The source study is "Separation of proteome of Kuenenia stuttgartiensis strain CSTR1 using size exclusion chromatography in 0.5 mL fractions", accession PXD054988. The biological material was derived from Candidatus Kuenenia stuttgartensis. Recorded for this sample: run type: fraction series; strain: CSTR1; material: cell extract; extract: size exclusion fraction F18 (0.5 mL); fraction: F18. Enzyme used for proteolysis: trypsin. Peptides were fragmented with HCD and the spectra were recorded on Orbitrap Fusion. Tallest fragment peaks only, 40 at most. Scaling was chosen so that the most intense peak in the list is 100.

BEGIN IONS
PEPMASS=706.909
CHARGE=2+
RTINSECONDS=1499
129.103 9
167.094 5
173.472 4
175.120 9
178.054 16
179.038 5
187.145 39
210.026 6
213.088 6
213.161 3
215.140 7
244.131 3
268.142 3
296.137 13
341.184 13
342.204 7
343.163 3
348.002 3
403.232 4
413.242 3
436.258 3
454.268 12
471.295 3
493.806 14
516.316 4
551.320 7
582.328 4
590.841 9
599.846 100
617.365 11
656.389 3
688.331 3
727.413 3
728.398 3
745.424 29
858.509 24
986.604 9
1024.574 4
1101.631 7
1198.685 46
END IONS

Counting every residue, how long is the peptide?
It contains 12 residues.

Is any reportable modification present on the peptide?
None to report.

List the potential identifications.
TIPDKIQTILDR [confident, 99%]

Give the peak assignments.
175.12 y1, 187.15 a2, 213.09 internal PD, 215.14 b2, 244.13 internal DK, 341.18 internal PDK, 342.20 internal ILD, 403.23 y3, 454.27 internal IPDK, 471.30 internal KIQT, 493.81 y8++, 516.32 y4, 551.32 y9++, 582.33 internal PDKIQ, 590.84 y10-H2O++, 599.85 y10++, 617.37 y5, 656.39 y11++, 727.41 y6-H2O, 728.40 y6-NH3, 745.42 y6, 858.51 y7, 986.60 y8, 1101.63 y9, 1198.69 y10

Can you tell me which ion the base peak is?
The signal at m/z 599.846 is annotated y10++: the last 10 residues (PDKIQTILDR), charge 2+.

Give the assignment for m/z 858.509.
Ion: y7. m/z: 858.509. Corresponds to the last 7 residues (IQTILDR), charge 1+.

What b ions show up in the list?
b2.